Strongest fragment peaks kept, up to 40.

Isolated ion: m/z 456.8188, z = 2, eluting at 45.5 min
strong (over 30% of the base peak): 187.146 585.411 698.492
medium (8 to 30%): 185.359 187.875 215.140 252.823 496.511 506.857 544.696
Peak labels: 585.411 is y5, 698.492 is y6 +L, 215.140 is b2 +TL, 187.146 is a2
Leading candidate: TLLALLLR (prob. 90%)
Modified residues: none | Chemical formula: C43H81N11O10 | Precursor mass error: +6.9 ppm | Cleavages seen: 2 of 7 | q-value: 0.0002 | Precursor neutral mass: 911.623 Da | Stretches of unproven order: T1-L2, A4-R8

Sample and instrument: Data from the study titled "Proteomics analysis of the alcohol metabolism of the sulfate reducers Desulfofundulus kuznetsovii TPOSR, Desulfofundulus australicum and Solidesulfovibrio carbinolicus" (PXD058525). The digest was prepared with trypsin. Spectra were recorded on Orbitrap Exploris 480 using HCD fragmentation.